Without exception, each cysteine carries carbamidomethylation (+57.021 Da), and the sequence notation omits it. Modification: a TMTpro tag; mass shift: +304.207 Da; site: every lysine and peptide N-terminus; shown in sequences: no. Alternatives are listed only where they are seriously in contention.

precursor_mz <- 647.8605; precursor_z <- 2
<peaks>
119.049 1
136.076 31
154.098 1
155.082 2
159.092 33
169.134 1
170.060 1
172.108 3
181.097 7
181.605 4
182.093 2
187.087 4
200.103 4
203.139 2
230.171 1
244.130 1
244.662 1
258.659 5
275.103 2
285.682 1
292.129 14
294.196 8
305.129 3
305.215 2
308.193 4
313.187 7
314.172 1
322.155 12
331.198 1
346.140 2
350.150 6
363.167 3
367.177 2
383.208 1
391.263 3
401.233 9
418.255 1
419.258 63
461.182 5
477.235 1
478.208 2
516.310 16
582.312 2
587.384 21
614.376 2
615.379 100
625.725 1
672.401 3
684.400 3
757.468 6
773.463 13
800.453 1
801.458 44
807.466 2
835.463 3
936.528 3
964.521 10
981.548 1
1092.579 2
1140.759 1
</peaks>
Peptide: NPVWYQAL
Assignment confidence: 99%
Other contenders: nothing close
PTMs: only the fixed ones; Molecular formula: C56[13C]7H92N12[15N]2O15; Monoisotopic mass: 1293.7042 Da; Mass error: +1.7 ppm; Cleavages seen: 6 of 7; Organism: Mus musculus; Observed mass: 1293.706 Da; Peptide ends: one end was not made by the enzyme; Stretches of unproven order: A7-L8
Peaks accounted for:
* 136.076 = imm. Y
* 159.092 = imm. W
* 172.108 = int. QA-CO
* 200.103 = int. QA
* 203.139 = y2+
* 292.129 = int. YQ
* 305.215 = whole tag
* 313.187 = y3-H2O+
* 314.172 = y3-NH3+
* 322.155 = int. WY-CO
* 331.198 = y3+
* 350.150 = int. WY
* 363.167 = int. YQA
* 383.208 = int. PVW
* 391.263 = a1+
* 419.258 = b1+
* 477.235 = y4-NH3+
* 478.208 = int. WYQ
* 516.310 = b2+
* 587.384 = a3+
* 615.379 = b3+
* 773.463 = a4+
* 801.458 = b4+
* 936.528 = a5+
* 964.521 = b5+
* 1092.579 = b6+

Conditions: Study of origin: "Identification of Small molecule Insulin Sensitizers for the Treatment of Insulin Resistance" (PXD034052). Sample species: Mus musculus. Experimental condition: multiplex: pooled TMTpro-16plex channels of mixed experimental conditions. Digestion: trypsin. Spectra from Orbitrap Eclipse, fragmentation method HCD.